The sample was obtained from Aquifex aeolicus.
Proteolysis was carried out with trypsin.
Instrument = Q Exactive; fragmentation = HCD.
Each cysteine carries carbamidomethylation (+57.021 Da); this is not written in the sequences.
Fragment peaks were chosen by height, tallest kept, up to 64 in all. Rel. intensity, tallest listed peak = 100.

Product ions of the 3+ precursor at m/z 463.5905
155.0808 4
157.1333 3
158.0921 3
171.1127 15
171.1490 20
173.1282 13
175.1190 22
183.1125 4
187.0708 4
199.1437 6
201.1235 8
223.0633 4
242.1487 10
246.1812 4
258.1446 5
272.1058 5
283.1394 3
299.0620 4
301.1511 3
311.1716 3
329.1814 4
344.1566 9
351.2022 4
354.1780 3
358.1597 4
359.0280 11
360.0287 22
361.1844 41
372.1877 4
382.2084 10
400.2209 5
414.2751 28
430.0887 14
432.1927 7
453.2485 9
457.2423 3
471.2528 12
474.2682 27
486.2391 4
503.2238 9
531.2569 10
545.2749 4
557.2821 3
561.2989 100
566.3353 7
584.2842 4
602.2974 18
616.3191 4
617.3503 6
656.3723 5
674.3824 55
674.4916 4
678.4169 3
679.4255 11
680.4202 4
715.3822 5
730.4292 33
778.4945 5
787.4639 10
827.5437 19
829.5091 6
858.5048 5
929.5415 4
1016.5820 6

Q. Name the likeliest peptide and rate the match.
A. VAAMSAAILSLGER (near certain, 99%)

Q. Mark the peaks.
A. 158.09 is y1-NH3, 171.11 is b2, 173.13 is internal LS-CO, 175.12 is y1, 183.11 is internal LS-H2O, 187.07 is internal GE, 201.12 is internal LS, 242.15 is b3, 258.14 is internal SLG, 329.18 is y6-NH3²⁺, 344.16 is y3-NH3, 361.18 is y3, 457.24 is y4-NH3, 474.27 is y4, 531.26 is b6, 561.30 is y5, 584.28 is b7-H2O, 602.30 is b7, 656.37 is y6-H2O, 674.38 is y6, 715.38 is b8, 787.46 is y7, 858.50 is y8, 929.54 is y9, 1016.58 is y10

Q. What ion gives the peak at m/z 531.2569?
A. m/z 531.2569: b6, the first 6 residues (VAAMSA), charge 1+.

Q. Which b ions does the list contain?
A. b2, b3, b6, b7 and b8.